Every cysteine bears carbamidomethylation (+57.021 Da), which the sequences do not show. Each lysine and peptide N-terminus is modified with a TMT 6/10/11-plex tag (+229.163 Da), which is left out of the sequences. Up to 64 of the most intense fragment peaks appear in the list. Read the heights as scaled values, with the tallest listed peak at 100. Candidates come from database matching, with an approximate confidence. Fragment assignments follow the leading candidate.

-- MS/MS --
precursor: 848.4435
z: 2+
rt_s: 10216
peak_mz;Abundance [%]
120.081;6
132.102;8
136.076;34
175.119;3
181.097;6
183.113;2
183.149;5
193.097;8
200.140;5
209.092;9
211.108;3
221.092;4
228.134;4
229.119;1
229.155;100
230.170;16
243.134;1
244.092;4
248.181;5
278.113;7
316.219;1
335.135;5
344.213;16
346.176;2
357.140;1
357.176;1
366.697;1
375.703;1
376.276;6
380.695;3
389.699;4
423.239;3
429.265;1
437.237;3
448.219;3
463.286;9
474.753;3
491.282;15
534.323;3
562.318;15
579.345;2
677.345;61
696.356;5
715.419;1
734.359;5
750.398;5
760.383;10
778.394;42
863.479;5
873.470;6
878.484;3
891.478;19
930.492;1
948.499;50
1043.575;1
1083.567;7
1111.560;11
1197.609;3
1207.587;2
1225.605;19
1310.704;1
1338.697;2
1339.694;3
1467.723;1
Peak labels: 132.102 -> y1, 229.155 -> y2, 344.213 -> b1, 491.282 -> b2, 562.318 -> b3, 677.345 -> b4, 778.394 -> b5, 891.478 -> b6, 948.499 -> b7, 1111.560 -> b8, 1225.605 -> b9, 1338.697 -> b10, 1467.723 -> b11, 760.383 -> b5-H2O, 873.470 -> b6-H2O, 930.492 -> b7-H2O, 1207.587 -> b9-H2O, 316.219 -> a1, 463.286 -> a2, 534.323 -> a3, 750.398 -> a5, 863.479 -> a6, 1083.567 -> a8, 1197.609 -> a9, 193.097 -> int(GY-CO), 200.140 -> int(NI-CO), 221.092 -> int(GY), 228.134 -> int(NI), 243.134 -> int(IE), 278.113 -> int(YN), 335.135 -> int(GYN), 357.176 -> int(NIE), 448.219 -> int(LGYN), 120.081 -> imm. F, 136.076 -> imm. Y, 230.170 -> tag ion, 1339.694 -> b10 13C
Match: NFADTLGYNIEPI 0.99
PTMs: only the fixed ones
Elemental formula: C75[13C]4H119N16[15N]O24
Mass error: +0.4 ppm
Cleavages seen: 12 of 12
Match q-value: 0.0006
Protein: von Willebrand factor A domain-containing protein 8 (VWA8, A3KMH1)
Location: 459-471
Neutral mass: 1694.872 Da

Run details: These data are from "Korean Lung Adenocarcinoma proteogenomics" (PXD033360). Organism: Homo sapiens. Recorded for this sample: material: lung tissue; clinical group: never-smoker lung adenocarcinoma without EGFR or ALK alteration; extract: tryptic peptides, high-pH reversed-phase fraction, global proteome; fraction: 10. Digestion protease: trypsin. The spectra come from Q Exactive, and fragmentation was by HCD.